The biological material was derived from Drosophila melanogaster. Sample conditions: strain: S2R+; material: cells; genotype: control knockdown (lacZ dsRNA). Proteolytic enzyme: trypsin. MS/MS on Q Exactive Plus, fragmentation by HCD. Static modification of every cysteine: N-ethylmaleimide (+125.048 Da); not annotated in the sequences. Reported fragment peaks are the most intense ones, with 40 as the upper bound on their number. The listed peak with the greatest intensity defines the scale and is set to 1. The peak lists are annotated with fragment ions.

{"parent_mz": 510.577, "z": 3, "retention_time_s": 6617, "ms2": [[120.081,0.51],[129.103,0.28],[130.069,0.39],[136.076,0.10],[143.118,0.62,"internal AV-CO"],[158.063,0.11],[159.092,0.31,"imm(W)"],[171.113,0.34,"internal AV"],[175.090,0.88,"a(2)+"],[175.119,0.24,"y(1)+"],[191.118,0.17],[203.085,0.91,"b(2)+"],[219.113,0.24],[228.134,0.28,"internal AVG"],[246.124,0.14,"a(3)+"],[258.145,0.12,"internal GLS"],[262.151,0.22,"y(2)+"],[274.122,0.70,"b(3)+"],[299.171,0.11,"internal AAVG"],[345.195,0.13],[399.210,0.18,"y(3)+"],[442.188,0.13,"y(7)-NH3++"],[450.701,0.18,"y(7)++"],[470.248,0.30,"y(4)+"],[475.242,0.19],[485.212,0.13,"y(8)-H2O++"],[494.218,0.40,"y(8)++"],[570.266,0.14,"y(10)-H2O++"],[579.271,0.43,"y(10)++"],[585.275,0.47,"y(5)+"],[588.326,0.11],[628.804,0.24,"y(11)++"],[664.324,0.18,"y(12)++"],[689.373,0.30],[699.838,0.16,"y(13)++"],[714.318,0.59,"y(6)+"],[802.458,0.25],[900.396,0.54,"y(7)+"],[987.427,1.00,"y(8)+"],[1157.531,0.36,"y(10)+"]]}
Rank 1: MAAVGLSWEDAHSR - 99%
Mods: none
Calculated monoisotopic mass: 1528.7093 Da
Share of listed intensity explained: 79%
Bonds covered: 12 of 13
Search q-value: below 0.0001
Precursor neutral mass: 1528.709 Da